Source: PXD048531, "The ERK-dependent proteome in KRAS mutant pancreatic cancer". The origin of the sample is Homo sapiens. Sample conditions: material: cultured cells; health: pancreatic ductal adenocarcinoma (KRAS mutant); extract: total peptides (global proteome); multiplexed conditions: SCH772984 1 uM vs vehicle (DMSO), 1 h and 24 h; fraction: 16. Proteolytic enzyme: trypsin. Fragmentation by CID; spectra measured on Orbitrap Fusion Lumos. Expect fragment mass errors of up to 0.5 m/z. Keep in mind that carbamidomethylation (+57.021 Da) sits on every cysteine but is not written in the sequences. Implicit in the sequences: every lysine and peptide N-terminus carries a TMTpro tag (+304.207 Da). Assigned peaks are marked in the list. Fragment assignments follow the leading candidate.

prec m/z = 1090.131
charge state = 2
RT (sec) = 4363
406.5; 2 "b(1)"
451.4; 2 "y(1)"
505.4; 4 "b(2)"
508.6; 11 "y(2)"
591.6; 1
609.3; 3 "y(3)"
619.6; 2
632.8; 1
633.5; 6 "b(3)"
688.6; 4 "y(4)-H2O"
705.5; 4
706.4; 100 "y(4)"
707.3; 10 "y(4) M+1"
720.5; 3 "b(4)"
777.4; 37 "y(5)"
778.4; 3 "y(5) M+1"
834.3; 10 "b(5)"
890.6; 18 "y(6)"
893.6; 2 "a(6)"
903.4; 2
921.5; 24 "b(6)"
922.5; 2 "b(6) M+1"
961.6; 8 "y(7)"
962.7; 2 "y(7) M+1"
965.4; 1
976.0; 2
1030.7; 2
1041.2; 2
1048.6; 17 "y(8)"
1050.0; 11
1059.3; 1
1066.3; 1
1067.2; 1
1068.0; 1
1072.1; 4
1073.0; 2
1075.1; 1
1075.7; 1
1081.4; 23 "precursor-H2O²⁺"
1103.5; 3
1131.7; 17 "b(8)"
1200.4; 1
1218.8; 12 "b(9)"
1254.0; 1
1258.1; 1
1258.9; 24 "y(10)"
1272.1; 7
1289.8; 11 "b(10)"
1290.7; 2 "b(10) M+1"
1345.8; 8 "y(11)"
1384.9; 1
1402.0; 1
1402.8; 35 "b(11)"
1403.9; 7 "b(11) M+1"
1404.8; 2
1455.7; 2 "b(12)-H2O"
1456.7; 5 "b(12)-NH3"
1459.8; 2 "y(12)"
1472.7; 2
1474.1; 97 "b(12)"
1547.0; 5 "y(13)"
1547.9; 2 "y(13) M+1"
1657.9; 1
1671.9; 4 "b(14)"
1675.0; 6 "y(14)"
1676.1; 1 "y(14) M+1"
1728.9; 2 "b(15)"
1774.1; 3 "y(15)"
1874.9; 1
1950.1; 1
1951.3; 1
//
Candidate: TVQSNSPISALAPTGK
Estimated confidence: 99%
PTMs: only the fixed ones | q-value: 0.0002 | Protein: Vesicle-associated membrane protein-associated protein B/C (VAPB, O95292) | Order not fixed by the main ion series: P7-I8